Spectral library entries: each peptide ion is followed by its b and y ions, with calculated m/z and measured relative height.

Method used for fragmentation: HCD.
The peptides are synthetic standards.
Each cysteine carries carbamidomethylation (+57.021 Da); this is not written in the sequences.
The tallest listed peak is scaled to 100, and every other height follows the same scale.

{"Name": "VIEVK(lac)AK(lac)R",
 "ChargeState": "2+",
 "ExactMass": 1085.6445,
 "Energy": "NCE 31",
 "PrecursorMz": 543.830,
 "Mz": [874.50, 213.16, 646.39, 745.46, 446.27, 175.12, 342.20, 375.24, 373.23, 987.58, 323.70, 441.27, 494.30, 437.75],
 "intensity": [100, 53, 47, 43, 30, 20, 20, 11, 8, 8, 7, 2, 2, 1],
 "label": ["y6", "b2", "y4", "y5", "y3", "y1", "b3", "y2", "y5²⁺", "y7", "y4²⁺", "b4", "y7²⁺", "y6²⁺"]}

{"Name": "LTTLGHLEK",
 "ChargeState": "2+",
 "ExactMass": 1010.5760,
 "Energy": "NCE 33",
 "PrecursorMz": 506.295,
 "Mz": [797.45, 583.32, 898.50, 696.40, 215.14, 147.11, 526.30, 389.24, 399.23, 449.75, 623.35, 276.16, 348.71, 316.19],
 "intensity": [100, 61, 57, 42, 31, 23, 18, 14, 14, 10, 9, 8, 5, 3],
 "label": ["y7", "y5", "y8", "y6", "b2", "y1", "y4", "y3", "y7²⁺", "y8²⁺", "b6", "y2", "y6²⁺", "b3"]}

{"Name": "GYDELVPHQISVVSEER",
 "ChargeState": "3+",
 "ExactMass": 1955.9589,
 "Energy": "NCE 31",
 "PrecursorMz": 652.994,
 "Mz": [640.83, 805.41, 592.31, 221.09, 1046.55, 336.12, 619.30, 1280.66, 918.49, 304.16, 175.12, 520.24, 520.25, 690.37, 403.21, 718.37, 746.91, 465.16, 1183.61, 868.94, 578.25, 433.20, 1039.48, 620.30, 677.31, 459.75, 1379.73, 950.48, 762.89],
 "intensity": [100, 69, 51, 49, 48, 46, 41, 38, 35, 34, 30, 21, 21, 20, 15, 13, 12, 10, 9, 9, 9, 6, 5, 3, 2, 2, 2, 1, 1],
 "label": ["y11²⁺", "y7", "y10²⁺", "b2", "y9", "b3", "y5", "y11", "y8", "y2", "y1", "y4", "b9²⁺", "y12²⁺", "y7²⁺", "y6", "y13²⁺", "b4", "y10", "y15²⁺", "b5", "y3", "b9", "b11²⁺", "b6", "y8²⁺", "y12", "y16²⁺", "b14²⁺"]}

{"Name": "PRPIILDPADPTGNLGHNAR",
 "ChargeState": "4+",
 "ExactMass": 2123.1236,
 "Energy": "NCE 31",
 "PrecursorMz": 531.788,
 "Mz": [518.77, 175.12, 805.49, 577.38, 254.16, 660.33, 403.25, 464.30, 554.28, 554.28, 576.28, 440.55, 419.72, 667.36, 1036.53, 360.20, 497.26, 261.14, 781.41, 690.47, 345.74, 451.78, 470.24, 593.33, 289.19, 246.16, 346.18, 1222.59, 838.43, 643.86, 351.21, 280.15, 391.21, 939.48, 277.64, 232.65],
 "intensity": [100, 90, 62, 49, 47, 41, 32, 32, 30, 30, 28, 23, 20, 17, 17, 16, 15, 14, 13, 13, 10, 8, 7, 7, 6, 6, 5, 5, 5, 3, 2, 2, 2, 2, 2, 1],
 "label": ["y10²⁺", "y1", "b7", "b5", "b2", "y13²⁺", "b7²⁺", "b4", "y5", "y16³⁺", "y11²⁺", "y13³⁺", "y8²⁺", "y6", "y10", "y3", "y4", "y7³⁺", "y7", "b6", "b6²⁺", "b8²⁺", "y9²⁺", "b11²⁺", "b5²⁺", "y2", "y10³⁺", "y12", "y8", "b12²⁺", "b3", "y8³⁺", "y7²⁺", "y9", "y5²⁺", "b4²⁺"]}

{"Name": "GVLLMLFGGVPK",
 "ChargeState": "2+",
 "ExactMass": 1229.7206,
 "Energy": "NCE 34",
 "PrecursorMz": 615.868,
 "Mz": [244.17, 270.18, 848.47, 717.43, 604.35, 961.55, 157.10, 457.28, 383.27, 1074.64, 147.11, 400.26, 343.23, 514.31, 587.36, 831.48, 627.39, 359.22],
 "intensity": [100, 72, 60, 40, 36, 28, 27, 21, 13, 10, 9, 6, 6, 5, 3, 2, 1, 1],
 "label": ["y2", "b3", "y8", "y7", "y6", "y9", "b2", "y5", "b4", "y10", "y1", "y4", "y3", "b5", "y11²⁺", "b8", "b6", "y7²⁺"]}

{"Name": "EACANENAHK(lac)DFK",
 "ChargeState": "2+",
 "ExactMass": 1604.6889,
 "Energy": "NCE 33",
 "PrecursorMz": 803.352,
 "Mz": [294.18, 1174.55, 746.38, 1245.59, 931.46, 609.32, 147.11, 1060.51, 817.42, 409.21, 409.21, 201.09, 623.30],
 "intensity": [100, 77, 69, 58, 57, 57, 55, 52, 36, 32, 32, 24, 7],
 "label": ["y2", "y9", "y5", "y10", "y7", "y4", "y1", "y8", "y6", "y3", "y6²⁺", "b2", "y10²⁺"]}

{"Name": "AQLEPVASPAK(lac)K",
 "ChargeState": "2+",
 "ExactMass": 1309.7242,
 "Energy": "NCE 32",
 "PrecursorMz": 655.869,
 "Mz": [869.51, 200.10, 347.23, 313.19, 515.32, 147.11, 673.39, 1111.64, 998.55, 602.35, 442.23, 435.26, 386.73, 772.46, 418.27, 709.39, 539.28],
 "intensity": [100, 90, 58, 35, 29, 24, 21, 20, 16, 15, 12, 12, 3, 2, 2, 1, 1],
 "label": ["y8", "b2", "y2", "b3", "y4", "y1", "y6", "y10", "y9", "y5", "b4", "y8²⁺", "y7²⁺", "y7", "y3", "b7", "b5"]}

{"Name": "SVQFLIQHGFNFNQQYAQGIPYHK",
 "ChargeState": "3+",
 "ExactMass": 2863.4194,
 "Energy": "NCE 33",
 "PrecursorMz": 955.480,
 "Mz": [544.29, 1076.55, 315.17, 284.17, 714.39, 913.49, 462.23, 187.11, 1271.65, 575.32, 830.92, 842.45, 447.24, 1418.72, 1010.54, 1204.61, 147.11, 1024.99],
 "intensity": [100, 25, 24, 24, 19, 19, 16, 12, 12, 8, 7, 7, 7, 6, 6, 6, 6, 5],
 "label": ["y4", "y9", "b3", "y2", "y6", "y8", "b4", "b2", "b11", "b5", "b14²⁺", "y7", "y3", "b12", "b9", "y10", "y1", "y17²⁺"]}

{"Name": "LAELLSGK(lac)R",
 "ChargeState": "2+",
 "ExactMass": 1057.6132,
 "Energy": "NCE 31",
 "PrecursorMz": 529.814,
 "Mz": [519.29, 632.37, 185.13, 314.17, 874.50, 175.12, 745.46, 945.54, 432.26, 427.26, 375.24, 316.69, 540.34],
 "intensity": [100, 91, 82, 80, 52, 49, 42, 29, 28, 15, 10, 2, 1],
 "label": ["y4", "y5", "b2", "b3", "y7", "y1", "y6", "y8", "y3", "b4", "y2", "y5²⁺", "b5"]}

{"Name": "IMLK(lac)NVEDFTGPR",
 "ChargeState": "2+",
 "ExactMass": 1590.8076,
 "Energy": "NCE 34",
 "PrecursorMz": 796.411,
 "Mz": [1034.49, 1234.61, 821.38, 245.13, 1347.69, 920.45, 577.31, 692.34, 175.12, 329.19, 558.33, 430.24, 358.22, 1478.73, 617.81, 272.17, 674.35],
 "intensity": [100, 55, 51, 44, 40, 30, 30, 21, 12, 10, 9, 7, 6, 4, 4, 3, 2],
 "label": ["y9", "y10", "y7", "b2", "y11", "y8", "y5", "y6", "y1", "y3", "b4", "y4", "b3", "y12", "y10²⁺", "y2", "y11²⁺"]}

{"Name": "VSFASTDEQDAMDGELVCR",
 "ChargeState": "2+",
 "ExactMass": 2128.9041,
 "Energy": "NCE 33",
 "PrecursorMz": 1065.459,
 "Mz": [733.37, 1050.47, 1165.50, 1293.56, 335.15, 1422.60, 979.43, 547.30, 434.22, 848.39, 175.12, 1725.71, 1537.63, 1638.67, 405.21, 334.18, 187.11],
 "intensity": [100, 55, 43, 37, 34, 31, 30, 29, 29, 26, 23, 23, 19, 11, 10, 9, 8],
 "label": ["y6", "y9", "y10", "y11", "y2", "y12", "y8", "y4", "y3", "y7", "y1", "y15", "y13", "y14", "b4", "b3", "b2"]}